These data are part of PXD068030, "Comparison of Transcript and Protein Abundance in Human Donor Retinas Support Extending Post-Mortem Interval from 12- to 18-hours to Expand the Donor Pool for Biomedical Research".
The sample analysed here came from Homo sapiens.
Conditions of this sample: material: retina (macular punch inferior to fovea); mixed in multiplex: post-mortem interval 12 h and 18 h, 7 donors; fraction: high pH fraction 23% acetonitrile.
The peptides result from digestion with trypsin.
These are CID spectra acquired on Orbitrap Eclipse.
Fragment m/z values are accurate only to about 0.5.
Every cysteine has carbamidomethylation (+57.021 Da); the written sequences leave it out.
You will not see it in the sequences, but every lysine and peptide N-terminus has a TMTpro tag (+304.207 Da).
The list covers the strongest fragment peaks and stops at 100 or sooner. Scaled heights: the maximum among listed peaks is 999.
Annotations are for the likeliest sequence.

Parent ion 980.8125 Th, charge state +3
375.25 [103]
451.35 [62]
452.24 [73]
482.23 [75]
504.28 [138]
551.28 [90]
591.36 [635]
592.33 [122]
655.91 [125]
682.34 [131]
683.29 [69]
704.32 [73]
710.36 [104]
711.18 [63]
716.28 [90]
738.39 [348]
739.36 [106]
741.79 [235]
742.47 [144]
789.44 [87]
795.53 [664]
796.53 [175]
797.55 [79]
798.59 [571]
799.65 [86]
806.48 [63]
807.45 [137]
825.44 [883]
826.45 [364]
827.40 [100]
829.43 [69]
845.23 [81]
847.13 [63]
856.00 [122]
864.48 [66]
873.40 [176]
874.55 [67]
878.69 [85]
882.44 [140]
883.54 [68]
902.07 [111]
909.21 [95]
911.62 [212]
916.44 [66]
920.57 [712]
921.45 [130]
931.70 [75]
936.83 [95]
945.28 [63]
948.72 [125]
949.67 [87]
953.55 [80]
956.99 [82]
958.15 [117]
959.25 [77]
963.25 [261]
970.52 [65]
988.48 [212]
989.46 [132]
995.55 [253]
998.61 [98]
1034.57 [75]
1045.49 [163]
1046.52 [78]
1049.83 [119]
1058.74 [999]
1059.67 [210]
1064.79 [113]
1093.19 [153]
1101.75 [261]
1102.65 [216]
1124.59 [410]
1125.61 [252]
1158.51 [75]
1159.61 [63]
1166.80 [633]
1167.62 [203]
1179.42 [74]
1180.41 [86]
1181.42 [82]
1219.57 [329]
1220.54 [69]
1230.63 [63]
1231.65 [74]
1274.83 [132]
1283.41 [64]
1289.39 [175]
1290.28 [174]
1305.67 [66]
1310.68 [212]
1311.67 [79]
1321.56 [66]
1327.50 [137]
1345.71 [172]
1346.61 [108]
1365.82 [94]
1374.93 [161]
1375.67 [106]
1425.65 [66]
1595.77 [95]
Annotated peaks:
- y3 +SLR, 375.25
- y4 +E, 504.28
- y5 +S, 591.36
- y6 +F, 738.39
- y7 +S, 825.44
- y8 +Y, 988.48
- y10 +EI, 1230.63
- y11 +D, 1345.71
- y16²⁺, 909.21
- b1 +M(ox), 452.24
- b3 +VM, 682.34
- b4 +I, 795.53
- b5 +S, 882.44
- b6 +L, 995.55
- b7 +E, 1124.59
- b9 +GE, 1310.68
- b10 +D, 1425.65
- b11²⁺ +G, 741.79
- b12 +L, 1595.77
- b12²⁺, 798.59
- b13²⁺ +D, 856.00
- b14²⁺ +E, 920.57
- b16²⁺ +IY, 1058.74
- b19²⁺ +SFS, 1219.57
- y8-H2O, 970.52
- b5-H2O, 864.48
- b12-H2O²⁺, 789.44
- b13-H2O²⁺, 847.13
- b14-H2O²⁺, 911.62
- b17-H2O²⁺, 1093.19
- b18-H2O²⁺, 1166.80
- b20-H2O²⁺, 1274.83
- b2 or y9²⁺, 551.28
- y5 M+1, 592.33
- b3 M+1, 683.29
- y6 M+1, 739.36
- b4 M+1, 796.53
- y7 M+1, 826.45
- b5 M+1, 883.54
- y8 M+1, 989.46
- b7 M+1, 1125.61
- b9 M+1, 1311.67
- y11 M+1, 1346.61
Top candidate: M(ox)VMISLEGEDGLDEIYSFSESLR, 0.75 / MVM(ox)ISLEGEDGLDEIYSFSESLR, 0.20
Source protein: X-ray repair cross-complementing protein 5 (XRCC5, P13010) | Species: Homo sapiens | Observed mass: 2939.416 Da